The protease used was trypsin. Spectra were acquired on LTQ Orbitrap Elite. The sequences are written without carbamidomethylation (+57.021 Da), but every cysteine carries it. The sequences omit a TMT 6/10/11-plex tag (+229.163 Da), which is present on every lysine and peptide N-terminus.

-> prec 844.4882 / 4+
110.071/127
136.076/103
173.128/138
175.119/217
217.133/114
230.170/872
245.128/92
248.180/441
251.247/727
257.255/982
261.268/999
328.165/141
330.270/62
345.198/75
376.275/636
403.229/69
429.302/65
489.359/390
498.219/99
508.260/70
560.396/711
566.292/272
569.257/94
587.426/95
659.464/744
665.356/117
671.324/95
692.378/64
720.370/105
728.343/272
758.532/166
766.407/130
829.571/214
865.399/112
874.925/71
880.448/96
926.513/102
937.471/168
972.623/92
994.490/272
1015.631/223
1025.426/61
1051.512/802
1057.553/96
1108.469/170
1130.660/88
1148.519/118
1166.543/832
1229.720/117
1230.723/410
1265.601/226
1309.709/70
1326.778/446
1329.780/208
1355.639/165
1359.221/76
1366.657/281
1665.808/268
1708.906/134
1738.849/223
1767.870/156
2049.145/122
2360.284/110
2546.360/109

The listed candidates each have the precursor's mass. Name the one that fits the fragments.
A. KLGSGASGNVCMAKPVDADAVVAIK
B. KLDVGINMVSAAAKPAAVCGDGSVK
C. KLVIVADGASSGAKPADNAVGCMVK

Best fit: A
b and y ions matched to peaks: 18 for A, 3 for B and 3 for C.

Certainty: almost certain, 99%
Fragment matches: 230.170 (tag ion), 376.275 (y1), 489.359 (y2), 498.219 (internal PVDAD), 560.396 (y3), 569.257 (internal PVDADA), 587.426 (b1), 659.464 (y4), 720.370 (internal CMAK), 758.532 (y5), 829.571 (y6), 972.623 (b6), 1015.631 (y8), 1130.660 (y9), 1229.720 (y10), 1230.723 (b9), 1309.709 (y22^2), 1326.778 (y11), 1329.780 (b10), 2049.145 (b14), 2360.284 (b17), 2546.360 (b19)